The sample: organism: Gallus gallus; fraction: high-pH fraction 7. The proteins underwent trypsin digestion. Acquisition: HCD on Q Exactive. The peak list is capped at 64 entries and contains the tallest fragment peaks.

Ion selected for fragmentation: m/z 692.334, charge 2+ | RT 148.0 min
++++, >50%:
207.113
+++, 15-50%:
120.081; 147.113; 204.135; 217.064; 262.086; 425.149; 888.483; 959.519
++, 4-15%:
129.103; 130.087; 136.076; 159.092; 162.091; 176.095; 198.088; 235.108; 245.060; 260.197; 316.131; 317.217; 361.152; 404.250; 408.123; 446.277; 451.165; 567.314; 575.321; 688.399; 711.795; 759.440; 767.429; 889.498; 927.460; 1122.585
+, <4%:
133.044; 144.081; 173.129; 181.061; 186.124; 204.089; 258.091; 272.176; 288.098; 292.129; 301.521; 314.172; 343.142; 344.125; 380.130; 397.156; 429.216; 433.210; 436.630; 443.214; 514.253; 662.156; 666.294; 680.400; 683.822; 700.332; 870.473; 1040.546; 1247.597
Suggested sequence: M(ox)NYAEAIEWLK
Estimated probability: 99%
Modifications: oxidation on M1
Formula: C63H94N14O19S
Calculated monoisotopic mass: 1382.6540 Da
Share of listed intensity explained: 45%
Cleavages seen: 9 of 10
Precursor neutral mass: 1382.653 Da
Order not fixed by the main ion series: M1-N2
Ion assignments: 147.113 y1 | 260.197 y2 | 446.277 y3 | 575.321 y4 | 688.399 y5 | 759.440 y6 | 888.483 y7 | 959.519 y8 | 1122.585 y9 | 262.086 b2 | 425.149 b3 | 129.103 y1-H2O | 130.087 y1-NH3 | 870.473 y7-H2O | 198.088 b2-CH4SO | 245.060 b2-NH3 | 361.152 b3-CH4SO | 408.123 b3-NH3 | 397.156 a3 | 683.822 precursor-NH3++ | 314.172 internal EAI | 429.216 internal IEW | 443.214 internal EAIE | 136.076 immonium Y | 159.092 immonium W